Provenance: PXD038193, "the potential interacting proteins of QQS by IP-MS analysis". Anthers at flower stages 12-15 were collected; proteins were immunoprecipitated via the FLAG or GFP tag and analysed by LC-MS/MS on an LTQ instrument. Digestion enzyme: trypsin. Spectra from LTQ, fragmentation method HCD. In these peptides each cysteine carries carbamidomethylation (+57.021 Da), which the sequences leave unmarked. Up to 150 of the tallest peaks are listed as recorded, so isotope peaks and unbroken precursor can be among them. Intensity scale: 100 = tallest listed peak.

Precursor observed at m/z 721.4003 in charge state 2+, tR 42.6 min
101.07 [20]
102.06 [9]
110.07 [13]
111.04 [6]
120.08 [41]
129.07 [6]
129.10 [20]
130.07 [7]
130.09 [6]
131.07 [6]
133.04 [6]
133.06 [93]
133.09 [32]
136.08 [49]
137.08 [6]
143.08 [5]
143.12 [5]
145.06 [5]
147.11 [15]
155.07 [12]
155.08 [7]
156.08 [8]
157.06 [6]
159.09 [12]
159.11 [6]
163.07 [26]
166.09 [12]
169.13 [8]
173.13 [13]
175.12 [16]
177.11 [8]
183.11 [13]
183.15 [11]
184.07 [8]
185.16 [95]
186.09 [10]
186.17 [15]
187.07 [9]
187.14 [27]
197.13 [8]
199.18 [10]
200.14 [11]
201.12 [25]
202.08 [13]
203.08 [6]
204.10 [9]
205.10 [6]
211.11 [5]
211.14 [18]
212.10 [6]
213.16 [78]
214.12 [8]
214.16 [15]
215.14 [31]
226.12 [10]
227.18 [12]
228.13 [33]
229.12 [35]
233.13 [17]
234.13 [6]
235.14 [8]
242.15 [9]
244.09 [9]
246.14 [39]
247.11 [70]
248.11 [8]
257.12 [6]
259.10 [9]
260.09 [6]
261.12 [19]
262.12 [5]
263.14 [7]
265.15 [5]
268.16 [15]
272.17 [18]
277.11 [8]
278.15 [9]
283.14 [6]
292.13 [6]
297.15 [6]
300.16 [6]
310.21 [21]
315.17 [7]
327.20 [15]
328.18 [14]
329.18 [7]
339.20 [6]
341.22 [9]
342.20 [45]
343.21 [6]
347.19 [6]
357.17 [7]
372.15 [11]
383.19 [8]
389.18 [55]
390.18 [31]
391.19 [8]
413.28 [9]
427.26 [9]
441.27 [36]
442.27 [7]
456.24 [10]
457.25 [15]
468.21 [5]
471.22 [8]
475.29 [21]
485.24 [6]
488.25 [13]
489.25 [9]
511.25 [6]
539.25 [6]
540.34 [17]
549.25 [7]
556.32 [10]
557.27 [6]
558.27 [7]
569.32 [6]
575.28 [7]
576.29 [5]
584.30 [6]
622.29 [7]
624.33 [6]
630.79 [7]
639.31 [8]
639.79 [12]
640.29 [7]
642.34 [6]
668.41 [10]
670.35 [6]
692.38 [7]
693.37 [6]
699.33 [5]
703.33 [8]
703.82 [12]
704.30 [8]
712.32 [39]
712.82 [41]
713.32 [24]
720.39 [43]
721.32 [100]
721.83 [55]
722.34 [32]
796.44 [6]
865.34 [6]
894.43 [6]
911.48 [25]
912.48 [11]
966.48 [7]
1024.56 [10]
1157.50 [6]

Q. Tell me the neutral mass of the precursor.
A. First m/z − 1.00728, then × 2: 1440.786 Da.

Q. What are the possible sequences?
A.
- IVEVVQGADIATLN (prob. 0.99)

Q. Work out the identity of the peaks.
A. 101.07: imm Q; 102.06: imm E; 133.06: y1; 185.16: a2; 186.17: a2 iso1; 213.16: b2; 214.16: b2 iso1; 228.13: y2-H2O; 229.12: y2-NH3; 244.09: internal GAD; 246.14: y2; 257.12: internal QGA; 300.16: internal ADI; 327.20: internal VVQ; 328.18: internal VEV; 342.20: b3; 343.21: b3 iso1; 347.19: y3; 372.15: internal QGAD; 413.28: a4; 427.26: internal VEVV; 441.27: b4; 442.27: b4 iso1; 456.24: internal EVVQ; 540.34: b5; 911.48: b9; 912.48: b9 iso1; 1024.56: b10

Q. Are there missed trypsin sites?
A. No.

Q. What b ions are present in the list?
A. b2, b3, b4, b5, b9 and b10.